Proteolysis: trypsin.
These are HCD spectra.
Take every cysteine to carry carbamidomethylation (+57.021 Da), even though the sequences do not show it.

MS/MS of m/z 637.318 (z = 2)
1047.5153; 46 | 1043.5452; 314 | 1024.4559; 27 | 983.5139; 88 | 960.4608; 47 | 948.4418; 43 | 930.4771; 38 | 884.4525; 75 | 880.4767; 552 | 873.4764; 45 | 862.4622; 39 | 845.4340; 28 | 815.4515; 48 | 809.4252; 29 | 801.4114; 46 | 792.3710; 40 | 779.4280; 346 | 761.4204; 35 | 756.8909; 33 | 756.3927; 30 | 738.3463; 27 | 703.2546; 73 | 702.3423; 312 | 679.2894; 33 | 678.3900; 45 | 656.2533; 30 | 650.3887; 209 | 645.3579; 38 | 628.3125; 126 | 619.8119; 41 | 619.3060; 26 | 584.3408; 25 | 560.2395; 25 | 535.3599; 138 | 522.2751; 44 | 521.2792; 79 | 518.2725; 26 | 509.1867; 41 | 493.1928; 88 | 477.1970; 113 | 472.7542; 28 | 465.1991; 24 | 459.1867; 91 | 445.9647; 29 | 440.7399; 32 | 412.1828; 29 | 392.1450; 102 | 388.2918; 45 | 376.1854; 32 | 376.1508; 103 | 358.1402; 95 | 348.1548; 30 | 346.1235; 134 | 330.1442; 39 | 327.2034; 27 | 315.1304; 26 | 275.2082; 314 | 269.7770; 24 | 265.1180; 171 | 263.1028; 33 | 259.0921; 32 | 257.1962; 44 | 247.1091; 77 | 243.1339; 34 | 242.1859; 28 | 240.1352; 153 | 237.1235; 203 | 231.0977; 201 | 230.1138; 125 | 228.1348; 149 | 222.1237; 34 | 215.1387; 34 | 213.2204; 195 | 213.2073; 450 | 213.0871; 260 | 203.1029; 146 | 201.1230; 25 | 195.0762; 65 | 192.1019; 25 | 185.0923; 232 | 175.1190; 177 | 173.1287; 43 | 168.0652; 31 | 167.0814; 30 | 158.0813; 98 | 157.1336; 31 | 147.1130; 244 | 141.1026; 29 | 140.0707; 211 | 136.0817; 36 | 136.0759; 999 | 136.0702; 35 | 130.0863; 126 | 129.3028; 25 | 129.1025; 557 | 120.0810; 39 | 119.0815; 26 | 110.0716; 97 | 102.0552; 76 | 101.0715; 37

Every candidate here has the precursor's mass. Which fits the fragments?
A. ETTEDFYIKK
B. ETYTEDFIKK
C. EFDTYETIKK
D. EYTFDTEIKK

The answer is B.

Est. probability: 99%
Fragment matches: a1 (102.0552); immonium F (120.0810); y1-H2O (129.1025); y1-NH3 (130.0863); immonium Y (136.0759); y1 (147.1130); a2 (203.1029); b2-H2O (213.0871); b2 (231.0977); int TY-CO (237.1235); int IK (242.1859); int TY-H2O (247.1091); y2-H2O (257.1962); int DF (263.1028); int TY (265.1180); y2 (275.2082); int TED (346.1235); b3-H2O (376.1508); int DFI (376.1854); y3 (388.2918); int EDF (392.1450); y7^2+ (440.7399); b4-H2O (477.1970); int TEDF (493.1928); int YTED (509.1867); y8^2+ (522.2751); y4 (535.3599); p-H2O^2+ (628.3125); y5 (650.3887); y6-H2O (761.4204); y6 (779.4280); y7-H2O (862.4622); y7 (880.4767); y8 (1043.5452)